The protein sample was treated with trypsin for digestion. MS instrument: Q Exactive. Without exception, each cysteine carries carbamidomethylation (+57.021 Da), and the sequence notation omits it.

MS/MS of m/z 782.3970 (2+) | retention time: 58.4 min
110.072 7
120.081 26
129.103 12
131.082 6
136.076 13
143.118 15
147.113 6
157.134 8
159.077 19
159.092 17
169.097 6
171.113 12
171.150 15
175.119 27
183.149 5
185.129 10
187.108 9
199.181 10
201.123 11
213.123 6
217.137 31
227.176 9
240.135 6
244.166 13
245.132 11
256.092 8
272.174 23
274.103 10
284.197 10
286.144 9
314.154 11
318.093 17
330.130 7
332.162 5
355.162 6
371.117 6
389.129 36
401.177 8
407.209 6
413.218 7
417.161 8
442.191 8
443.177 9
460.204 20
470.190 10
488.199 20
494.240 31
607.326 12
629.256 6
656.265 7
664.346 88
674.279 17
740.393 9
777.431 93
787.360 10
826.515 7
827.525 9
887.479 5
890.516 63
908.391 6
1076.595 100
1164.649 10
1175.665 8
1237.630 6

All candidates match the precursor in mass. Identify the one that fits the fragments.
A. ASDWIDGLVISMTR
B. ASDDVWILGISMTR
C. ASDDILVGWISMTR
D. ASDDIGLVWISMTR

B, peptide ASDDVWILGISMTR.

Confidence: 99%
Labelled peaks:
m/z 131.082: a2
m/z 143.118: LG-CO internal
m/z 159.077: b2
m/z 159.092: immonium W
m/z 171.113: LG internal
m/z 175.119: y1
m/z 199.181: IL-CO internal
m/z 201.123: IS internal
m/z 227.176: IL internal
m/z 256.092: b3-H2O
m/z 274.103: b3
m/z 284.197: ILG internal
m/z 314.154: ISM-H2O internal
m/z 318.093: SDD internal
m/z 330.130: DDV internal
m/z 332.162: ISM internal
m/z 371.117: b4-H2O
m/z 389.129: b4
m/z 407.209: y3
m/z 417.161: SDDV internal
m/z 460.204: a5
m/z 470.190: b5-H2O
m/z 488.199: b5
m/z 494.240: y4
m/z 607.326: y5
m/z 656.265: b6-H2O
m/z 664.346: y6
m/z 674.279: b6
m/z 777.431: y7
m/z 787.360: b7
m/z 890.516: y8
m/z 1076.595: y9
m/z 1175.665: y10